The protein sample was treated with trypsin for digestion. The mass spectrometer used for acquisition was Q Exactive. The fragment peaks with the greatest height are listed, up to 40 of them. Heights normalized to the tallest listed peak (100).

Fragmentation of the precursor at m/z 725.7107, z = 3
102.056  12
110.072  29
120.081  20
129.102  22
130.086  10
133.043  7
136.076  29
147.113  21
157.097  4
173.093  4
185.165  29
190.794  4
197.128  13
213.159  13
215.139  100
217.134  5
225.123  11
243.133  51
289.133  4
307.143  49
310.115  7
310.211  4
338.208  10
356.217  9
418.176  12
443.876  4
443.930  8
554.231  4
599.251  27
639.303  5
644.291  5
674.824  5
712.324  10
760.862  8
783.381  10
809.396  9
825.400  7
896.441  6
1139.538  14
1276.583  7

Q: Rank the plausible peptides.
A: ELLVISPFHGDALAIYEC(cam)K, 99%

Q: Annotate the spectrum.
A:
215.139 a(2)
243.133 b(2)
307.143 y(2)
110.072 immonium H
185.165 LV-CO internal
136.076 immonium Y
599.251 y(4)
129.102 y(1)-H2O
147.113 y(1)
120.081 immonium F
1139.538 y(10)
213.159 LV internal
102.056 a(1)
418.176 y(3)-H2O
225.123 b(2)-H2O
338.208 b(3)-H2O
712.324 y(5)
130.086 y(1)-NH3
356.217 b(3)
760.862 y(13)++
1276.583 y(11)
133.043 immonium C(cam)
310.115 HGD internal
554.231 PFHGD internal
289.133 y(2)-H2O

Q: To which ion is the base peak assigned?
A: Peak m/z 215.139 -> a(2): the first 2 residues (EL), charge 1+, minus CO.

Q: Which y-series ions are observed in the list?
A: y1, y2, y4, y5, y10, y11 and y13.

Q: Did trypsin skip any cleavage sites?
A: No missed sites.